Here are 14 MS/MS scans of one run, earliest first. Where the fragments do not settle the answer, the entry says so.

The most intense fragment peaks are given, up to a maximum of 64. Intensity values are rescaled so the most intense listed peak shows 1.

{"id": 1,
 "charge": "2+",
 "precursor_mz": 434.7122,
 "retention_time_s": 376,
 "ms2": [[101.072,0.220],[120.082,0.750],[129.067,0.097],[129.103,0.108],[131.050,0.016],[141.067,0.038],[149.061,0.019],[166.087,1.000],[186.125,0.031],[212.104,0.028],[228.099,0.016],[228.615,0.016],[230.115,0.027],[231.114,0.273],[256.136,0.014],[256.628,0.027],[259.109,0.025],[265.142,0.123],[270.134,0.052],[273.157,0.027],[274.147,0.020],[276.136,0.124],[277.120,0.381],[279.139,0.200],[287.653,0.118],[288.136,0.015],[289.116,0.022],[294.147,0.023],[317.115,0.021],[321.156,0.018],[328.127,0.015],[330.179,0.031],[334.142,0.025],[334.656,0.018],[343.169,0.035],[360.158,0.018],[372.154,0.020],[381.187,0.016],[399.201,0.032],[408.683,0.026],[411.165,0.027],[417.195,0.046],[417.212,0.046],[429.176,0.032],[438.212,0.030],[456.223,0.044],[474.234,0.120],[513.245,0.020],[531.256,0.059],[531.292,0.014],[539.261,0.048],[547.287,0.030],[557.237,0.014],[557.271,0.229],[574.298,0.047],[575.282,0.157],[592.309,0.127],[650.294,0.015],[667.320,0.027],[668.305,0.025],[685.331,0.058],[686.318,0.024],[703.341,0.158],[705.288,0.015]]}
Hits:
* KGSGSGTQF	99%
Elemental formula: C36H57N11O14
Labelled peaks:
166.087,y1
294.147,y2
186.125,b2
273.157,b3
330.179,b4
417.212,b5
474.234,b6
575.282,b7
703.341,b8
276.136,y2-H2O
277.120,y2-NH3
399.201,b5-H2O
456.223,b6-H2O
228.615,b6-H2O++
557.271,b7-H2O
279.139,b7-H2O++
685.331,b8-H2O
686.318,b8-NH3
343.169,b8-H2O++
547.287,a7
212.104,internal TQ-H2O
230.115,internal TQ
289.116,internal GSGS
101.072,immonium Q
120.082,immonium F

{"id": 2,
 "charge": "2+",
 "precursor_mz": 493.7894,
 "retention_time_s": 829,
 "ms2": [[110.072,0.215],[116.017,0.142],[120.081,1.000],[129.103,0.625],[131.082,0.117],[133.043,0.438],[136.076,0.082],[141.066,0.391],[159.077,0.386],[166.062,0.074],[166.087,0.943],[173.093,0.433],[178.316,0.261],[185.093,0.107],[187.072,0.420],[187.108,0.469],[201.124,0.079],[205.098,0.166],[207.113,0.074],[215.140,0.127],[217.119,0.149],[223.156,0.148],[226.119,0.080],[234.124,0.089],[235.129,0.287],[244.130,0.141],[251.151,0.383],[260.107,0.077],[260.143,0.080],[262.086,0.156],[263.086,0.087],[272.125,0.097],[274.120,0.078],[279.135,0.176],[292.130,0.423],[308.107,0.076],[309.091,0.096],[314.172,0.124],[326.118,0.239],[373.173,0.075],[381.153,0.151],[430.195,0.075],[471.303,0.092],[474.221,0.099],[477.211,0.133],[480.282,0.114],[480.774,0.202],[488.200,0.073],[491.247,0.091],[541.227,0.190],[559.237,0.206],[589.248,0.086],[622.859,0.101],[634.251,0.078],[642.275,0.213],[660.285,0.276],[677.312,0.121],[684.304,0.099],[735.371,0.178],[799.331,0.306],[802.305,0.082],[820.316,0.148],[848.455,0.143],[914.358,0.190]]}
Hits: unknown

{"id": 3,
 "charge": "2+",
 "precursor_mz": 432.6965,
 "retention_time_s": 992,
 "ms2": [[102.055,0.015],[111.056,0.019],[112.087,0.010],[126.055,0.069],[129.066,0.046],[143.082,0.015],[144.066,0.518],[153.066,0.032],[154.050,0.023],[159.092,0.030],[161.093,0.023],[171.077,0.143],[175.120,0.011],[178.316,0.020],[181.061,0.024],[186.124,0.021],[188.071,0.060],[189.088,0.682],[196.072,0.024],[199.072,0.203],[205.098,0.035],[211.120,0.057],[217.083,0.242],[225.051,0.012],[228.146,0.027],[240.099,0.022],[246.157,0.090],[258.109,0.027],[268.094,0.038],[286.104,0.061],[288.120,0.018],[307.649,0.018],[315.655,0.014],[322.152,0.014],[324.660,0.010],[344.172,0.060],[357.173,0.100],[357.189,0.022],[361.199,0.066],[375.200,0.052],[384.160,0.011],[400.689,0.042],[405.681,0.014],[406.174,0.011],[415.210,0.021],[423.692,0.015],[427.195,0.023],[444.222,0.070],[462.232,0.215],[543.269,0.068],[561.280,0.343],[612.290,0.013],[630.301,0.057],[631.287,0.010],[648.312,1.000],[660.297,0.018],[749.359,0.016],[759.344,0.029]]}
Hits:
* DTSEARW	99%
Elemental formula: C36H53N11O14
Source protein: Uromodulin (UMOD, P07911)
Cleavage: one end was not made by the enzyme
Labelled peaks:
205.098,y1
361.199,y2
561.280,y4
648.312,y5
324.660,y5++
749.359,y6
217.083,b2
660.297,b6
344.172,y2-NH3
415.210,y3-NH3
543.269,y4-H2O
630.301,y5-H2O
631.287,y5-NH3
315.655,y5-H2O++
199.072,b2-H2O
286.104,b3-H2O
189.088,a2
423.692,precursor-H2O++
228.146,internal AR
288.120,internal SEA
357.189,internal EAR
444.222,internal SEAR
102.055,immonium E
112.087,immonium R-NH3
159.092,immonium W

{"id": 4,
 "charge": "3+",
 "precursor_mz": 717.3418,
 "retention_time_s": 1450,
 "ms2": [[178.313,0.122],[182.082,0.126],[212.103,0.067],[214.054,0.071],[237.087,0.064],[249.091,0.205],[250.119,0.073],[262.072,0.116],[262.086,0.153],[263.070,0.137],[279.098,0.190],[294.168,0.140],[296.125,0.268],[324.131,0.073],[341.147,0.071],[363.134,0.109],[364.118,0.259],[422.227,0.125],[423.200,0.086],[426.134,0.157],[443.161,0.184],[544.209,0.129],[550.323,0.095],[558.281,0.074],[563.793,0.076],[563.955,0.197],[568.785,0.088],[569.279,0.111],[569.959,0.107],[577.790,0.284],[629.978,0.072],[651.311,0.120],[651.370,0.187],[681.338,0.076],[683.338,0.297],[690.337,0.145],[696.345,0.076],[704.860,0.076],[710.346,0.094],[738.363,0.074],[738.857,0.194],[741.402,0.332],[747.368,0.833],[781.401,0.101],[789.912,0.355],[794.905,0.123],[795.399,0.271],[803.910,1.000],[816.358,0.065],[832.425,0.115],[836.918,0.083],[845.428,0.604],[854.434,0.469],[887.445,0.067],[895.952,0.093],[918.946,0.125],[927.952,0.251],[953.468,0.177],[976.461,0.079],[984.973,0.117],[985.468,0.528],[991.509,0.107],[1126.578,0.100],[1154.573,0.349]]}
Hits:
* RHQKTPENYPNAGLTM(ox)NY	99%
Elemental formula: C92H140N28O30S
Source protein: Plasminogen (PLG, P00747)
Cleavage: one end was not made by the enzyme
Labelled peaks:
182.082,y1
296.125,y2
443.161,y3
544.209,y4
294.168,b2
422.227,b3
550.323,b4
651.370,b5
991.509,b8
1154.573,b9
577.790,b9++
683.338,b11++
747.368,b13++
803.910,b14++
854.434,b15++
927.952,b16++
984.973,b17++
279.098,y2-NH3
426.134,y3-NH3
568.785,b9-H2O++
569.279,b9-NH3++
710.346,b12-NH3++
738.363,b13-H2O++
738.857,b13-NH3++
794.905,b14-H2O++
795.399,b14-NH3++
845.428,b15-H2O++
918.946,b16-H2O++
976.461,b17-NH3++
1126.578,a9
212.103,internal PN
249.091,internal TM(ox)
262.086,internal M(ox)N
341.147,internal PEN
363.134,internal TM(ox)N

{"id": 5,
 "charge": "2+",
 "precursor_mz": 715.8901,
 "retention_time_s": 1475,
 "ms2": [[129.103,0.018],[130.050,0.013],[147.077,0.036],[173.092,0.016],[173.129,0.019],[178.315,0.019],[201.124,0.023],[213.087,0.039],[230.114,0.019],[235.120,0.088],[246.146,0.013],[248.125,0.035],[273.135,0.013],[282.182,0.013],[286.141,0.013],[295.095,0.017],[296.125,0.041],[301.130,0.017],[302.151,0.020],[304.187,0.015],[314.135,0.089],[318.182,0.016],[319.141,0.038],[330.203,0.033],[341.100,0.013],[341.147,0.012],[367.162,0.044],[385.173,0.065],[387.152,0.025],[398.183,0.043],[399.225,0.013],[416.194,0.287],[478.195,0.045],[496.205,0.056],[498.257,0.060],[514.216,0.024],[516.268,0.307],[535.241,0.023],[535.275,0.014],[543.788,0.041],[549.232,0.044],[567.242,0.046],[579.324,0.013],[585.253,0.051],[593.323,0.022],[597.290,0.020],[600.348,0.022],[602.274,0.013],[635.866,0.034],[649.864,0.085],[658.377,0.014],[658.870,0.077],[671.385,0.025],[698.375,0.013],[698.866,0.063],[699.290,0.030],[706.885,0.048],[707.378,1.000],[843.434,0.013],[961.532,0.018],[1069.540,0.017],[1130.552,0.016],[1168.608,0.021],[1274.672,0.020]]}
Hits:
* RSGSVIDQSRVLN	90%
Elemental formula: C58H103N21O21
Source protein: Uromodulin (UMOD, P07911)
Cleavage: one end was not made by the enzyme
Labelled peaks:
246.146,y2
1274.672,y12
600.348,b6
843.434,b8
543.788,b10++
593.323,b11++
649.864,b12++
1069.540,b10-NH3
535.275,b10-NH3++
1168.608,b11-NH3
706.885,precursor-H2O++
707.378,precursor-NH3++

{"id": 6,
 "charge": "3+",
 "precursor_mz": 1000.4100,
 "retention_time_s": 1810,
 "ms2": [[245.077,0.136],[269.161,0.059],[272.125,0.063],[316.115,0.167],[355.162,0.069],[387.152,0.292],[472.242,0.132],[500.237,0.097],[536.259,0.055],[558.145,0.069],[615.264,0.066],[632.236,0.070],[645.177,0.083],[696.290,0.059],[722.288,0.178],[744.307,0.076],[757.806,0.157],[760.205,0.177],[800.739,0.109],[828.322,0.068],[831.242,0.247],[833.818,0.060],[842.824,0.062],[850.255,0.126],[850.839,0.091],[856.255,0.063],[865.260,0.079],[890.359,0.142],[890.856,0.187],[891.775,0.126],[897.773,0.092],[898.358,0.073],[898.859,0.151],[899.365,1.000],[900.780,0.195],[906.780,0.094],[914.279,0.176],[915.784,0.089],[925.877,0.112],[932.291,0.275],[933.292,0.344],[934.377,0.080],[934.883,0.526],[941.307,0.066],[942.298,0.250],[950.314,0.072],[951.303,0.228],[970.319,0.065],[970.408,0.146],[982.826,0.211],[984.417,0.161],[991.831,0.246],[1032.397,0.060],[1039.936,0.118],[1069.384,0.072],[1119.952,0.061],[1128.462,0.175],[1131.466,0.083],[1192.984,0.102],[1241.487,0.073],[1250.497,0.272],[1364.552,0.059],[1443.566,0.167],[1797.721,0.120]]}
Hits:
* AAEDIDEC(cam)QVAPGEAPTC(cam)DHHC(cam)H(ox)NHL	70%
* another sequence or form	30%
Labelled peaks:
269.161,y2
536.259,y4
696.290,y5
970.408,y7
1443.566,y11
722.288,y11++
757.806,y12++
850.839,y14++
1797.721,y15
899.365,y15++
934.883,y16++
984.417,y17++
1128.462,y19++
1192.984,y20++
1250.497,y21++
1364.552,y23++
272.125,b3
387.152,b4
500.237,b5
615.264,b6
744.307,b7
1032.397,b9
1131.466,b10
890.359,y15-H2O++
890.856,y15-NH3++
925.877,y16-H2O++
1039.936,y18-NH3++
1119.952,y19-NH3++
1241.487,y21-H2O++
472.242,a5
245.077,internal ED
316.115,internal AED
355.162,internal APGE

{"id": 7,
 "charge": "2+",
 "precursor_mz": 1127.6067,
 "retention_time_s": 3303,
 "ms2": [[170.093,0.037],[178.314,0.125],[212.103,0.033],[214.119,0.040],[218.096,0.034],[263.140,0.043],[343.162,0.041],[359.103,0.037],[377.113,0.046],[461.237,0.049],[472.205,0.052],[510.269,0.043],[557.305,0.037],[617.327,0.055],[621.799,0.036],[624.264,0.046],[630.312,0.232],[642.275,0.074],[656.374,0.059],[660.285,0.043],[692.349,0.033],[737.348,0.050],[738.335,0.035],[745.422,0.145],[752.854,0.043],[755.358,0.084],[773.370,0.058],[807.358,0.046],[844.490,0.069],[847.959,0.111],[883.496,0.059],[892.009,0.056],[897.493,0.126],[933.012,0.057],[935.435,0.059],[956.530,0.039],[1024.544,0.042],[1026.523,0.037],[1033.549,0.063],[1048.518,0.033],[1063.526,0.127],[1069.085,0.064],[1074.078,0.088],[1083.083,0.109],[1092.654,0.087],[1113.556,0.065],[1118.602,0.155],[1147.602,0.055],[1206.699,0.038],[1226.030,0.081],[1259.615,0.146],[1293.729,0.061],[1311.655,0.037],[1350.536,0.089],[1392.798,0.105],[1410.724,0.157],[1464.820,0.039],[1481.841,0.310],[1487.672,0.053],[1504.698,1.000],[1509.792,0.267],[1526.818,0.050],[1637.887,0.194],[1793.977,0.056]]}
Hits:
* VNEESTIPRSPTVVKGVAGGSVA	99%
Elemental formula: C96H164N28O34
Source protein: Polymeric immunoglobulin receptor (PIGR, P01833)
Cleavage: one end was not made by the enzyme
Labelled peaks:
461.237,y6
617.327,y8
745.422,y9
844.490,y10
1481.841,y16
892.009,y19++
956.530,y20++
214.119,b2
343.162,b3
472.205,b4
660.285,b6
773.370,b7
1026.523,b9
1113.556,b10
1311.655,b12
1410.724,b13
1509.792,b14
1637.887,b15
847.959,b16++
1793.977,b17
897.493,b17++
933.012,b18++
1033.549,b21++
1083.083,b22++
1464.820,y16-NH3
883.496,y19-NH3++
642.275,b6-H2O
755.358,b7-H2O
1024.544,b21-H2O++
1074.078,b22-H2O++
1118.602,precursor-H2O++

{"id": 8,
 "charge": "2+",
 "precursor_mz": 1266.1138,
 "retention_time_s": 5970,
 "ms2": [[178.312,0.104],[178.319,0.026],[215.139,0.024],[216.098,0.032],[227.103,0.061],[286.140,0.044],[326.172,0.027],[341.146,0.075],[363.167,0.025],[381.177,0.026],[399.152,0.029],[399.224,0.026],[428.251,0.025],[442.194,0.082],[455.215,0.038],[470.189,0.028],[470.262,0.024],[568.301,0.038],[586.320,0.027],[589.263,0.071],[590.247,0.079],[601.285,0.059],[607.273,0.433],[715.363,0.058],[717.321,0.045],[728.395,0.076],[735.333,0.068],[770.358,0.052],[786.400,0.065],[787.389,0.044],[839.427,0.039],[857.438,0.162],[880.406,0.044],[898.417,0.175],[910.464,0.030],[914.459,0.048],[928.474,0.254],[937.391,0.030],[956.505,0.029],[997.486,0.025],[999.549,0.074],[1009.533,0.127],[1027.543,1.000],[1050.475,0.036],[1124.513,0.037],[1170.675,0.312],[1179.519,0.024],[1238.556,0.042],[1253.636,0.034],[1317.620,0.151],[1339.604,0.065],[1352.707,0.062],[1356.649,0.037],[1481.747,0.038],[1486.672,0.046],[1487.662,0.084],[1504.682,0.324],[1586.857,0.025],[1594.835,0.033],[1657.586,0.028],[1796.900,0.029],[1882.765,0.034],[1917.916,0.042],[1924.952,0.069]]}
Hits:
* IGEKGTEAAAVPEVELSDQPENTF	99%
Elemental formula: C109H171N27O42
Source protein: Thyroxine-binding globulin (SERPINA7, P05543)
Cleavage: one end was not made by the enzyme
Labelled peaks:
381.177,y3
607.273,y5
735.333,y6
937.391,y8
1050.475,y9
1179.519,y10
1504.682,y13
428.251,b4
586.320,b6
715.363,b7
786.400,b8
857.438,b9
928.474,b10
1027.543,b11
1253.636,b13
1352.707,b14
1481.747,b15
1594.835,b16
1796.900,b18
1924.952,b19
363.167,y3-H2O
589.263,y5-H2O
590.247,y5-NH3
717.321,y6-H2O
1486.672,y13-H2O
1487.662,y13-NH3
839.427,b9-H2O
910.464,b10-H2O
1009.533,b11-H2O
999.549,a11
216.098,internal NT
227.103,internal PE
326.172,internal VPE
341.146,internal DQP
442.194,internal PENT
455.215,internal PEVE
470.189,internal DQPE
568.301,internal PEVEL

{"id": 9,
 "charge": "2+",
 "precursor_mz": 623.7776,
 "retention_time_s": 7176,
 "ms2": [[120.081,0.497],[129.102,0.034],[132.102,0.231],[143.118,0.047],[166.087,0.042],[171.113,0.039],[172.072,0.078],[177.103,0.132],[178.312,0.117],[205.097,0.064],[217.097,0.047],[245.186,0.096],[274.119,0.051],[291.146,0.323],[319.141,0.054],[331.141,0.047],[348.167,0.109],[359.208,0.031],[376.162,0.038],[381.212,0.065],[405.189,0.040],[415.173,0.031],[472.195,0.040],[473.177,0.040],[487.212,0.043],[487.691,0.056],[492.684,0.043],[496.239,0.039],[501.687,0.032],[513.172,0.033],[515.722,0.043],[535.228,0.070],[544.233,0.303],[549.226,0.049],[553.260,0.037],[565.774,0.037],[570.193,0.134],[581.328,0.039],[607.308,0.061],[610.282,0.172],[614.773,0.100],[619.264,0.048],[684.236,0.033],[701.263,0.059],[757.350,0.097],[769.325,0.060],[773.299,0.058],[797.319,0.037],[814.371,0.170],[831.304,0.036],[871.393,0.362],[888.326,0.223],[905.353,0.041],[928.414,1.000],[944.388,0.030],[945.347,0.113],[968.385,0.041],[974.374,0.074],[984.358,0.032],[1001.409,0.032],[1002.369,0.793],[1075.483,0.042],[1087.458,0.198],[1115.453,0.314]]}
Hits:
* GGGFGGGFGGDGGLL with a sodium ion in place of a proton (+21.982 Da) (unlocalised)	90%
Source protein: Keratin, type I cytoskeletal 10 (KRT10, P13645)
Labelled peaks:
132.102,y1
245.186,y2
496.239,y5
553.260,y6
610.282,y7
757.350,y8
814.371,y9
871.393,y10
928.414,y11
1075.483,y12
172.072,b3
319.141,b4
376.162,b5
888.326,b11
945.347,b12
1002.369,b13
1115.453,b14
415.173,b6-H2O
472.195,b7-H2O
619.264,b8-H2O
984.358,b13-H2O
291.146,a4
348.167,a5
974.374,a13
1087.458,a14
614.773,precursor-H2O++
143.118,internal GL-CO
171.113,internal GL
177.103,internal GF-CO
205.097,internal GF
120.081,immonium F

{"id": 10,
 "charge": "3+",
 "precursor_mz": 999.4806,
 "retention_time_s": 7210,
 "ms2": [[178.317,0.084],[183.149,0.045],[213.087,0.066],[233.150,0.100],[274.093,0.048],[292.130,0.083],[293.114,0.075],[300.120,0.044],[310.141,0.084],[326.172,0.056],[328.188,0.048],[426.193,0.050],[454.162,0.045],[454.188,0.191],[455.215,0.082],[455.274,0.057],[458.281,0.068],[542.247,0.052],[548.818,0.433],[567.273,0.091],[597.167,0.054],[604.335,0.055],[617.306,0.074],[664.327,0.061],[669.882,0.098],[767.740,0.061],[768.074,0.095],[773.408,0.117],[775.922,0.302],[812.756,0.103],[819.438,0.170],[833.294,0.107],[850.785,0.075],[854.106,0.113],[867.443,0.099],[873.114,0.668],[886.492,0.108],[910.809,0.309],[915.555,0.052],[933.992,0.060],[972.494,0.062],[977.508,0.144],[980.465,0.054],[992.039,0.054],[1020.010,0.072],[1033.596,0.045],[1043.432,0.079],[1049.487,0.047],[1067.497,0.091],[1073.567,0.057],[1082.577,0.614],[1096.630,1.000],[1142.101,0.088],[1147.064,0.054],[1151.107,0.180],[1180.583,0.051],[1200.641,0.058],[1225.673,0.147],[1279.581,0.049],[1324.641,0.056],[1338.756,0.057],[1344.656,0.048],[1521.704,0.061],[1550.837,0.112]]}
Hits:
* DC(triox)LGC(cam)VHPISTQSPDLEPILRHGIQY	85%
* another sequence or form	15%
Elemental formula: C128H202N36O43S2
Source protein: Kininogen-1 (KNG1, P01042)
Labelled peaks:
310.141,y2
617.306,y5
773.408,y6
886.492,y7
1096.630,y9
548.818,y9++
1225.673,y10
1338.756,y11
669.882,y11++
1550.837,y13
775.922,y13++
819.438,y14++
933.992,y16++
977.508,y17++
1082.577,y19++
1151.107,y20++
1200.641,y21++
873.114,y23+++
910.809,y24+++
597.167,b5
833.294,b7
1043.432,b9
292.130,y2-H2O
293.114,y2-NH3
604.335,y10-H2O++
1073.567,y19-H2O++
1142.101,y20-H2O++
213.087,internal PD
300.120,internal SPD
326.172,internal PDL
454.188,internal GC(cam)VH
455.215,internal PDLE

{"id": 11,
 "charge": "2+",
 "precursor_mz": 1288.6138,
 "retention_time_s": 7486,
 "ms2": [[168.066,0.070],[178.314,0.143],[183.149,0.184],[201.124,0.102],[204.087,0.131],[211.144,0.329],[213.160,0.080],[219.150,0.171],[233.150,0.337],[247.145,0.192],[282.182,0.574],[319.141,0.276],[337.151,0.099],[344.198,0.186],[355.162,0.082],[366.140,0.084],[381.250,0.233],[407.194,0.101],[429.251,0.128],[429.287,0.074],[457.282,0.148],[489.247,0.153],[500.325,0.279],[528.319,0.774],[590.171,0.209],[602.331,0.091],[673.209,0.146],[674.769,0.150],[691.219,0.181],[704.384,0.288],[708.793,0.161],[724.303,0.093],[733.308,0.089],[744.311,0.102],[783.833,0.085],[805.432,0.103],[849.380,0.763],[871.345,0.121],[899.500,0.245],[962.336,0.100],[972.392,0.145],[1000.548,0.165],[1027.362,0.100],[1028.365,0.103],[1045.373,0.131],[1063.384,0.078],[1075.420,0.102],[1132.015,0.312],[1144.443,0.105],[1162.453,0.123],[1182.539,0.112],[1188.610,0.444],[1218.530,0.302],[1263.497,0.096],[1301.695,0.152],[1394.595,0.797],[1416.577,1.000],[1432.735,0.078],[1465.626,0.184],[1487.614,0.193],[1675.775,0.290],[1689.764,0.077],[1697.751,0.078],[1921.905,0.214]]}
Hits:
* IVTPSGC(cam)GEQN(deam)MIGMTPTVIAVHY	80%
* IVTPSGC(cam)GEQ(deam)NMIGMTPTVIAVHY	10%
Source protein: Complement C3 (C3, P01024)
Labelled peaks for the leading candidate:
319.141,y2
489.247,y4
602.331,y5
899.500,y8
1000.548,y9
1188.610,y11
1301.695,y12
1432.735,y13
1132.015,y21++
1182.539,y22++
213.160,b2

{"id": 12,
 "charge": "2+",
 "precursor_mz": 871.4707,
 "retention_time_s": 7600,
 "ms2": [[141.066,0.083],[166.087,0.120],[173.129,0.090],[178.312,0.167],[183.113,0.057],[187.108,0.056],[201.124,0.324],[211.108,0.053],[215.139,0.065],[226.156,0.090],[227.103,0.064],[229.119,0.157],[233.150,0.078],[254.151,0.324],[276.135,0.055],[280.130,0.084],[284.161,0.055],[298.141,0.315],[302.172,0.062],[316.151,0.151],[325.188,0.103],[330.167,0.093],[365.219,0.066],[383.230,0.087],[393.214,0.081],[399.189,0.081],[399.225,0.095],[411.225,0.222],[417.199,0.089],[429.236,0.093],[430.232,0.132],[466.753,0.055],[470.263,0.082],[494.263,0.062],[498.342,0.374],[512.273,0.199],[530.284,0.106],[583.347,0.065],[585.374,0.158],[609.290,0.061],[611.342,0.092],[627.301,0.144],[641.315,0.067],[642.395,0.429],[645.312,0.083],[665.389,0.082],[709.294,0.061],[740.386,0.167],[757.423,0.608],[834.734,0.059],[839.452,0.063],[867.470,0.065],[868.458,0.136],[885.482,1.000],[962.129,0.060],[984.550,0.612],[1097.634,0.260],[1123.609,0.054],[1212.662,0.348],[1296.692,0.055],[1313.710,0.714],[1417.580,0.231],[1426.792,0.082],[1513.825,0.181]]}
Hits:
* EVSITDLVQN(deam)GSPRLL	99%
Elemental formula: C75H128N20O27
Source protein: Protocadherin-1 (PCDH1, Q08174)
Labelled peaks:
498.342,y4
585.374,y5
642.395,y6
757.423,y7
885.482,y8
984.550,y9
1097.634,y10
1212.662,y11
1313.710,y12
1426.792,y13
1513.825,y14
229.119,b2
316.151,b3
429.236,b4
530.284,b5
645.312,b6
867.470,y8-H2O
868.458,y8-NH3
1296.692,y12-NH3
211.108,b2-H2O
298.141,b3-H2O
411.225,b4-H2O
512.273,b5-H2O
627.301,b6-H2O
740.386,b7-H2O
839.452,b8-H2O
201.124,a2
187.108,internal VS
215.139,internal IT
284.161,internal SIT-H2O
302.172,internal SIT
330.167,internal ITD
417.199,internal SITD

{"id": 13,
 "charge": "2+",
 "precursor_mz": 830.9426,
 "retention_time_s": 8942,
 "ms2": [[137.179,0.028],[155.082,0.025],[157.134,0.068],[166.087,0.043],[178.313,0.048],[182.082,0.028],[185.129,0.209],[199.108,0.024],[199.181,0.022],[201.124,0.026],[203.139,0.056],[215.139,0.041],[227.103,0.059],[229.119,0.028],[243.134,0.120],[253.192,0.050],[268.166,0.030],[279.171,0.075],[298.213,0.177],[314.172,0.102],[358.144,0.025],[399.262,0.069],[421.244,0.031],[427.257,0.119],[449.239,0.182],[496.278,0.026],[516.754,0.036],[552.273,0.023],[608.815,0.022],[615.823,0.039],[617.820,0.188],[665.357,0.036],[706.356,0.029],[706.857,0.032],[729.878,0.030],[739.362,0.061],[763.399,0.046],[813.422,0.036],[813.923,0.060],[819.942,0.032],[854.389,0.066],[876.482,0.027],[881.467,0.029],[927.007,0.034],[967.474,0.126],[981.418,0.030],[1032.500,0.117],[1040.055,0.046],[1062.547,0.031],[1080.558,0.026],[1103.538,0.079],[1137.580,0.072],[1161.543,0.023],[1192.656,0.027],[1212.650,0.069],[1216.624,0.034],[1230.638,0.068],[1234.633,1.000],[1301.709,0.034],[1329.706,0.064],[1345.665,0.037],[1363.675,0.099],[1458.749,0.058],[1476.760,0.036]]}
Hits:
* LALEPGILDTANVEAL plus a sodium ion in place of a proton (+21.982 Da), site not determined	90%
Source protein: Vasorin (VASN, Q6EMK4)
Labelled peaks:
203.139,y2
854.389,y8
967.474,y9
1080.558,y10
1137.580,y11
1234.633,y12
1363.675,y13
1476.760,y14
185.129,b2
298.213,b3
427.257,b4
1230.638,b12
1329.706,b13
1458.749,b14
314.172,y3-H2O
1062.547,y10-H2O
1216.624,y12-H2O
1345.665,y13-H2O
157.134,a2
399.262,a4
1301.709,a13
155.082,internal PG
199.108,internal EP-CO
201.124,internal VE-CO
215.139,internal LE-CO
227.103,internal EP
229.119,internal VE
243.134,internal LE
268.166,internal PGI

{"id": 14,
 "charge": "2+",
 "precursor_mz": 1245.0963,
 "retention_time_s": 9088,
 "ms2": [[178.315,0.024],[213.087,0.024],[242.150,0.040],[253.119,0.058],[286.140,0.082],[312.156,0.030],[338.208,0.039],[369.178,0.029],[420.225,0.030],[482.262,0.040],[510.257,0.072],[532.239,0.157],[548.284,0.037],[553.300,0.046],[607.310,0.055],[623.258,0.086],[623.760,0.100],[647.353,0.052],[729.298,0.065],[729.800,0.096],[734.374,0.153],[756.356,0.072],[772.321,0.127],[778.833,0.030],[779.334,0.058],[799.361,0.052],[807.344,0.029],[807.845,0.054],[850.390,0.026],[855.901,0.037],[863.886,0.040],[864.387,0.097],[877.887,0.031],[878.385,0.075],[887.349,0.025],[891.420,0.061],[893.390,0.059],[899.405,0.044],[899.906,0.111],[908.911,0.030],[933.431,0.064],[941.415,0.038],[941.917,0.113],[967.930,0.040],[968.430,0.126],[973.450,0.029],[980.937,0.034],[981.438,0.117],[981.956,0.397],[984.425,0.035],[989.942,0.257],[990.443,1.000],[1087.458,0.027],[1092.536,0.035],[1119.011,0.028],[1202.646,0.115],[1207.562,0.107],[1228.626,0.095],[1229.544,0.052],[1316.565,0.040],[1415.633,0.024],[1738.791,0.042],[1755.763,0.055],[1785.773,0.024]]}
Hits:
* QLLGDPPPQQVTQTDDPDVGLAY, carrying a sodium ion in place of a proton (+21.982 Da) at an undetermined site	40%
* another sequence or form	60%
Labelled peaks:
253.119,y2
734.374,y7
1087.458,y10
1316.565,y12
1415.633,y13
242.150,b2
338.208,b3-NH3
510.257,b5-NH3
607.310,b6-NH3
1738.791,b16-NH3

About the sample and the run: Species: Homo sapiens. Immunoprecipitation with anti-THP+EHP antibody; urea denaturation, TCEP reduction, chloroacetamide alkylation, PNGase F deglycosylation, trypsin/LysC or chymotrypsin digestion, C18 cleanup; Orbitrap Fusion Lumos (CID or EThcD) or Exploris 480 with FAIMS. Recorded for this sample: method: Orbitrap Fusion Lumos, chymotrypsin digest, EThcD. Proteins were digested with chymotrypsin. How were the ions fragmented? By HCD.